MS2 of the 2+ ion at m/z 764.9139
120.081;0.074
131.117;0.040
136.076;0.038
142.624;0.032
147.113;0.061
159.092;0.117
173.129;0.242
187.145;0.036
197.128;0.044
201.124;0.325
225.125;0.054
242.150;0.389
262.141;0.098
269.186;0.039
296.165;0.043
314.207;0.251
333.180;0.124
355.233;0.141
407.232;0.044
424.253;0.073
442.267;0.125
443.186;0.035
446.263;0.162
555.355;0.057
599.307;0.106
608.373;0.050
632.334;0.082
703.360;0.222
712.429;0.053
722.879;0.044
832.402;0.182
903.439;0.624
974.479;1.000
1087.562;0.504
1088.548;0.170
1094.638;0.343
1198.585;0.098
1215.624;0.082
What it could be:
1. SLLQLAAEAADLADK - 0.99
Mods: none | Theoretical neutral mass: 1527.8144 Da | Error: -0.8 ppm | Matched intensity: 81% | Bonds covered: 12 of 14 | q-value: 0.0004 | Observed mass: 1527.813 Da | Residues the ladder does not order: S1-L2, A10-D11
Fragment annotation:
m/z 147.113: y1
m/z 173.129: a2
m/z 201.124: b2
m/z 242.150: internal LQ
m/z 262.141: y2
m/z 314.207: b3
m/z 333.180: y3
m/z 355.233: internal LLQ
m/z 424.253: b4-H2O
m/z 442.267: b4
m/z 446.263: y4
m/z 555.355: b5
m/z 599.307: y12-H2O++
m/z 608.373: b6-H2O
m/z 632.334: y6
m/z 703.360: y7
m/z 832.402: y8
m/z 903.439: y9
m/z 974.479: y10
m/z 1087.562: y11
m/z 1198.585: y12-NH3
m/z 1215.624: y12

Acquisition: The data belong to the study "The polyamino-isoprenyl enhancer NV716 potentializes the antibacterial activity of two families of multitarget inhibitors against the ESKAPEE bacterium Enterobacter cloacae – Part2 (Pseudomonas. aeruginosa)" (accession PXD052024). organism=Pseudomonas aeruginosa BWHPSA046. Conditions of this sample: strain: PAO1; material: total cell lysate; extract: streptavidin enrichment of desthiobiotin-clicked proteins. Digest: trypsin. For these measurements the instrument was Q Exactive Plus. Charge deconvolution was applied to those fragments whose charge was readable.